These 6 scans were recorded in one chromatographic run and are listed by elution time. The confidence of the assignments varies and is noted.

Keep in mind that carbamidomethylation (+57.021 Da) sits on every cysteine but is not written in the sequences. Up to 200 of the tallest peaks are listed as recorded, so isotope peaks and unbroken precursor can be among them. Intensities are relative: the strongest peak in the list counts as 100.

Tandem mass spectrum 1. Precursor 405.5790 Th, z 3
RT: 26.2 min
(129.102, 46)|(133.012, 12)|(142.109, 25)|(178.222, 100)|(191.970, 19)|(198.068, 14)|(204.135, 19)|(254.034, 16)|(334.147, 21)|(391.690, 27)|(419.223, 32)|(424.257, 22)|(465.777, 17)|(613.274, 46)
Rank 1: KLAQLK[GG]SQGK (0.55); other (0.45)
Neutral mass: 1213.715 Da
Marked peaks: 204.135 is y2 | 419.223 is y4 | 129.102 is y1-18 | 424.257 is b4-17

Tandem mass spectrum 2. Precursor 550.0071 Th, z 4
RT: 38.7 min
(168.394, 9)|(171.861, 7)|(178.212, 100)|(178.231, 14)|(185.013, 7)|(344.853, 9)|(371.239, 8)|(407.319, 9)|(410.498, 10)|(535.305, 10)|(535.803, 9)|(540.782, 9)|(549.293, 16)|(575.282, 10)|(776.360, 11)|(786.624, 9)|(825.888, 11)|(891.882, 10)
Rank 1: LTSNMVCK[GG]HCEHQSPVR (0.60); other (0.40)
Neutral mass: 2195.999 Da
Marked peaks: 371.239 is y3 | 776.360 is y11^2+ | 825.888 is y12^2+

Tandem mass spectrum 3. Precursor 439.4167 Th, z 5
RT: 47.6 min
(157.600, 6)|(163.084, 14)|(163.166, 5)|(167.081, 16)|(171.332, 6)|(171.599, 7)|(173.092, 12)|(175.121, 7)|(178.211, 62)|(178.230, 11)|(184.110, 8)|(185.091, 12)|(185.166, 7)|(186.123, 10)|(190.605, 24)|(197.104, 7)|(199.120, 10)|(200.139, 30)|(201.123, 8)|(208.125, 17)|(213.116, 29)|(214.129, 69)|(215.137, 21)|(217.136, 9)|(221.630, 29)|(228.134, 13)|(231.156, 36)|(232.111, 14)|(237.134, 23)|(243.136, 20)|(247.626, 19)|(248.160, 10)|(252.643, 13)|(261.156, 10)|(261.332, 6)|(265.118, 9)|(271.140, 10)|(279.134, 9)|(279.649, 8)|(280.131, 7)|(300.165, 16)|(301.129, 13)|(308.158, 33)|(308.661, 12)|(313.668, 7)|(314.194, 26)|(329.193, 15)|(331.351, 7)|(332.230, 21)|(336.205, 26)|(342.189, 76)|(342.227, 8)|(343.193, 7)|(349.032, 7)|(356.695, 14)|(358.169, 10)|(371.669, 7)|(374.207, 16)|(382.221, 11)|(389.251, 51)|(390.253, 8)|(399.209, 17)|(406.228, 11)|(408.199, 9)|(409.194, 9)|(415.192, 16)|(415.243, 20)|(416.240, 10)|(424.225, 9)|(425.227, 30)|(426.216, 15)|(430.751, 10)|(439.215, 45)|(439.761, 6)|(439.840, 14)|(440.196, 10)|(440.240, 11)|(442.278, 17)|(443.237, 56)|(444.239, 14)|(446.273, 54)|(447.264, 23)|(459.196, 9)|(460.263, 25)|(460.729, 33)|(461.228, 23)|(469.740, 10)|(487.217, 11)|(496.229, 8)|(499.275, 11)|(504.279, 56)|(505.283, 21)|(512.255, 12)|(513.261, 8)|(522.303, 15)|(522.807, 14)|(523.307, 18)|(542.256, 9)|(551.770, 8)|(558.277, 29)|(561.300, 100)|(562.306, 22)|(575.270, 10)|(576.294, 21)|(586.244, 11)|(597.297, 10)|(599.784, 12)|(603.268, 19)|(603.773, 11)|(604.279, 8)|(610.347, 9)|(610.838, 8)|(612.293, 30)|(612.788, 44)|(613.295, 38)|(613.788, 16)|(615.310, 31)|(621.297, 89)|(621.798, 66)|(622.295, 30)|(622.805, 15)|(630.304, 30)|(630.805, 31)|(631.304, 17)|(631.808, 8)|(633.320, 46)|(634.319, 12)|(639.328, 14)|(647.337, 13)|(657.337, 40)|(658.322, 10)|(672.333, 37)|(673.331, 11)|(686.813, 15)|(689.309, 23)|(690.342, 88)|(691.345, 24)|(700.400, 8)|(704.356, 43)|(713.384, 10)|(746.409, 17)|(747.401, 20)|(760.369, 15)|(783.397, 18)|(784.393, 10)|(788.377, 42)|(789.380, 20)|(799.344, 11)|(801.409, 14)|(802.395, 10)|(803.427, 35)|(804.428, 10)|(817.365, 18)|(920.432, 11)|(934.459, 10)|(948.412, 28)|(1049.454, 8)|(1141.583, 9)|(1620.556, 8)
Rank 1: RGQTCVVHYTGMLEDGK[GG]K (0.85); RGQTCVVHYTGMLEDGKK[GG] (0.15)
The peaks do not settle the modification site.
PTMs: a diglycine remnant of ubiquitin on K17; Bonds covered: 13 of 17; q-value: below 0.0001; Protein match: Peptidyl-prolyl cis-trans isomerase FKBP1A (FKBP1A, P62942); Location: 19-36; Neutral mass: 2192.047 Da
Marked peaks (top candidate): 389.251 is y2 | 446.273 is y3 | 561.300 is y4 | 690.342 is y5 | 803.427 is y6 | 934.459 is y7 | 408.199 is y17^5+ | 214.129 is b2 | 342.189 is b3 | 171.599 is b3^2+ | 443.237 is b4 | 603.268 is b5 | 801.409 is b7 | 469.740 is b8^2+ | 630.304 is b11^2+ | 672.333 is y5-18 | 197.104 is b2-17 | 163.084 is b3-17^2+ | 425.227 is b4-18 | 213.116 is b4-18^2+ | 586.244 is b5-17 | 783.397 is b7-18 | 460.729 is b8-18^2+ | 621.297 is b11-18^2+ | 686.813 is b12-18^2+ | 314.194 is a3 | 415.243 is a4 | 575.270 is a5 | 336.205 is int. VVH | 415.192 is int. DGK[GG] | 459.196 is int. HYTG | 343.193 is b3 M+1 | 390.253 is y2 M+1 | 444.239 is b4 M+1 | 461.228 is b8-18^2+ M+1 | 562.306 is y4 M+1 | 621.798 is b11-18^2+ M+1 | 622.295 is b11-18^2+ M+2 | 630.805 is b11^2+ M+1 | 631.304 is b11^2+ M+2 | 631.808 is b11^2+ M+3 | 673.331 is y5-18 M+1 | 691.345 is y5 M+1 | 804.428 is y6 M+1

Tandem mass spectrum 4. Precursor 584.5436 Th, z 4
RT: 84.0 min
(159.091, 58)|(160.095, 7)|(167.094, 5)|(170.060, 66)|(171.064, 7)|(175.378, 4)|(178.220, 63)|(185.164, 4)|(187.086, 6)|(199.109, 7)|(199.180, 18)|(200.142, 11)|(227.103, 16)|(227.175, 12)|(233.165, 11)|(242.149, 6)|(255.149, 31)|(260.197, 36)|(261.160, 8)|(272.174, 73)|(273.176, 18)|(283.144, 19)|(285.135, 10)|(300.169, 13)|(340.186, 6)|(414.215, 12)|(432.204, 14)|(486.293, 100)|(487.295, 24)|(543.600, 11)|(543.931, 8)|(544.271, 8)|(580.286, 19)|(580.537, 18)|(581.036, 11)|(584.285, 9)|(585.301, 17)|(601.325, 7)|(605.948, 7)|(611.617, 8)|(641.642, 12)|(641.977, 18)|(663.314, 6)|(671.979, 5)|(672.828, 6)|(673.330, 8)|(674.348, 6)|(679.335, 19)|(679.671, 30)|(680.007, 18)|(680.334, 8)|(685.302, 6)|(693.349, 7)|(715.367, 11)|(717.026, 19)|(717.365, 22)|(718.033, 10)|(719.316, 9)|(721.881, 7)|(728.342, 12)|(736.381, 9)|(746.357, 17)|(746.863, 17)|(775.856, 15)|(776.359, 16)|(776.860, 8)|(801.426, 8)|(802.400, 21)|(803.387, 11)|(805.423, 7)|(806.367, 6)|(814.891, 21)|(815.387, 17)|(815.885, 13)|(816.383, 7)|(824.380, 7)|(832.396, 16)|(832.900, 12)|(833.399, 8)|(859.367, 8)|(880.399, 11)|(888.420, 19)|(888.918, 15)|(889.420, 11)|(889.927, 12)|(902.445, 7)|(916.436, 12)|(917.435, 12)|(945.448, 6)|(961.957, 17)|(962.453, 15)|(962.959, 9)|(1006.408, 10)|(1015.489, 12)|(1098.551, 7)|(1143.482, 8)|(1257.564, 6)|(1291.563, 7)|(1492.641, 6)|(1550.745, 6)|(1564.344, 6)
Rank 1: WLLFFHFGKNENSNDPELK (0.99)
PTMs: none; Bonds covered: 13 of 18; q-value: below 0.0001; Protein match: DnaJ homolog subfamily C member 10 (DNAJC10, Q8IXB1); Location: 367-385; Neutral mass: 2334.145 Da
Marked peaks: 260.197 is y2 | 486.293 is y4 | 601.325 is y5 | 715.367 is y6 | 802.400 is y7 | 916.436 is y8 | 672.828 is y12^2+ | 746.357 is y13^2+ | 814.891 is y14^2+ | 543.600 is y14^3+ | 888.420 is y15^2+ | 961.957 is y16^2+ | 641.642 is y16^3+ | 679.335 is y17^3+ | 717.026 is y18^3+ | 300.169 is b2 | 806.367 is y14-17^2+ | 272.174 is a2 | 580.286 is precursor-17^4+ | 199.109 is int. PE-28 | 199.180 is int. LL-28 | 227.103 is int. PE | 227.175 is int. LL | 233.165 is int. LF-28 | 261.160 is int. LF | 285.135 is int. FH | 340.186 is int. PEL | 432.204 is int. FFH | 159.091 is Imm-W | 160.095 is Imm-W M+1 | 273.176 is a2 M+1 | 487.295 is y4 M+1 | 543.931 is y14^3+ M+1 | 580.537 is precursor-17^4+ M+1 | 641.977 is y16^3+ M+1 | 673.330 is y12^2+ M+1 | 679.671 is y17^3+ M+1 | 680.007 is y17^3+ M+2 | 717.365 is y18^3+ M+1 | 746.863 is y13^2+ M+1 | 815.387 is y14^2+ M+1 | 815.885 is y14^2+ M+2 | 816.383 is y14^2+ M+3 | 888.918 is y15^2+ M+1 | 889.420 is y15^2+ M+2 | 889.927 is y15^2+ M+3 | 917.435 is y8 M+1 | 962.453 is y16^2+ M+1 | 962.959 is y16^2+ M+2

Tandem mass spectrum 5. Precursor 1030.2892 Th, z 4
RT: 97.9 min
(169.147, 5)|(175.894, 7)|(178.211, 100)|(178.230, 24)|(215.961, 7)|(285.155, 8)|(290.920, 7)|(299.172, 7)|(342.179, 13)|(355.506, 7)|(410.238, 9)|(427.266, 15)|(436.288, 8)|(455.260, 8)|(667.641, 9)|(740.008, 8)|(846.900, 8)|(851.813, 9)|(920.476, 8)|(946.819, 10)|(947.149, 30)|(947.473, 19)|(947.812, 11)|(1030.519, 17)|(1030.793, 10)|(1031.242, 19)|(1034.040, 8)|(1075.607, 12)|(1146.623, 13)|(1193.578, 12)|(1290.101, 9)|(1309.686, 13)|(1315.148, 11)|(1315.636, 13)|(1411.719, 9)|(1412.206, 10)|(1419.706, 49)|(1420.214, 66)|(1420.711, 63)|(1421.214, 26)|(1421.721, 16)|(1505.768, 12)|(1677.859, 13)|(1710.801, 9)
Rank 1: GVQGIIVVNTEGIPIK[GG]STMDNPTTTQYASLMHSFILK (0.60); other (0.40)
Neutral mass: 4117.128 Da
Marked peaks: 1075.607 is y9 | 1146.623 is y10 | 1309.686 is y11 | 1193.578 is y21^2+ | 1419.706 is y24^2+ | 946.819 is y24^3+ | 285.155 is b3 | 342.179 is b4 | 455.260 is b5 | 427.266 is a5 | 299.172 is int. QGI | 947.149 is y24^3+ M+1 | 1420.214 is y24^2+ M+1 | 1420.711 is y24^2+ M+2 | 1421.214 is y24^2+ M+3

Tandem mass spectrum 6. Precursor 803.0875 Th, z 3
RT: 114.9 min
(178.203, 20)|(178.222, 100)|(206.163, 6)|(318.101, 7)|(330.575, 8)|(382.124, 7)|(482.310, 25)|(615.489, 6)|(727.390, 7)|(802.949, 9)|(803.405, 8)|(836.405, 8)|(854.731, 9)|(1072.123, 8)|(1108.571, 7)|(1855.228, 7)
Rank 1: YISFLWQVADLGSSLNMPPLR (0.60); other (0.40)
Neutral mass: 2406.241 Da
Marked peaks: 482.310 is y4 | 727.390 is y6 | 1108.571 is b9

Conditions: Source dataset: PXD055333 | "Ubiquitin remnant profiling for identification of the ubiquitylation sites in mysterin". Sample: Homo sapiens. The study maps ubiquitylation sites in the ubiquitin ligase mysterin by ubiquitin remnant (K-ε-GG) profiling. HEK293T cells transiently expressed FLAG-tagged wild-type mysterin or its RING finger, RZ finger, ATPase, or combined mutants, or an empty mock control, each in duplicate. Recorded for this sample: strain: HEK293T; material: cells; genotype: mysterin RING finger mutant (H4014N) overexpression; extract: K-ε-GG ubiquitin remnant peptide enrichment. Protease used: trypsin. Setup: Orbitrap Fusion Lumos, HCD.